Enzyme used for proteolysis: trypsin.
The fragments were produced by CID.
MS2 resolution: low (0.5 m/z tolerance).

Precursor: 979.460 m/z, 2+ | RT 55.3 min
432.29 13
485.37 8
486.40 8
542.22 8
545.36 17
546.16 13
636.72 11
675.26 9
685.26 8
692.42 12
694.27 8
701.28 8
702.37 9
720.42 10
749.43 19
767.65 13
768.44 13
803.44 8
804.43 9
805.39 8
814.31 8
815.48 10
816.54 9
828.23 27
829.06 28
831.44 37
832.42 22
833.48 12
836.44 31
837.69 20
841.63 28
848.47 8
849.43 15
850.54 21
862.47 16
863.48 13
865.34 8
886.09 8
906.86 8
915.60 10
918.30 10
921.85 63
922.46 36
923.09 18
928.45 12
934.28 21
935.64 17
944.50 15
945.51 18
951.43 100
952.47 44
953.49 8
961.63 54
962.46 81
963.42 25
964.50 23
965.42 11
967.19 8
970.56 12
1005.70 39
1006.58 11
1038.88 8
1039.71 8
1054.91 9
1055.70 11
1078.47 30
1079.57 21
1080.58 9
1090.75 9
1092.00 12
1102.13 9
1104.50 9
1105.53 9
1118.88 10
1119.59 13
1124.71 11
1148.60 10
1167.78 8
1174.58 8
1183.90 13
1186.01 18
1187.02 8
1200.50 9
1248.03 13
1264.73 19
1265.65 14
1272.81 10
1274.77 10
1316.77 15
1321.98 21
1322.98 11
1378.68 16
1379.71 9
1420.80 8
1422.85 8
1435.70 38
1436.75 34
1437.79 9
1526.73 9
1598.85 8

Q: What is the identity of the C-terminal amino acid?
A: R, arginine.

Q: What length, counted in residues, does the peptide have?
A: Length: 17 residues.

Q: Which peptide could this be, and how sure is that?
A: EFFVGNWNQSGFLAEGR - 99%

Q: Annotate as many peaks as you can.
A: 432.29 -> y4; 545.36 -> y5; 692.42 -> y6; 694.27 -> b6; 749.43 -> y7; 836.44 -> y8; 841.63 -> y15 2+; 862.47 -> b7-H2O; 964.50 -> y9; 965.42 -> y9 isotope; 970.56 -> p-H2O 2+; 1078.47 -> y10; 1079.57 -> y10 isotope; 1104.50 -> b9-H2O; 1105.53 -> b9-NH3; 1264.73 -> y11; 1265.65 -> y11 isotope; 1378.68 -> y12; 1379.71 -> y12 isotope; 1435.70 -> y13; 1436.75 -> y13 isotope; 1526.73 -> b13

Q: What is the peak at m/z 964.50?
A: Ion y9 is the peak at m/z 964.50: the last 9 residues (QSGFLAEGR), charge 1+.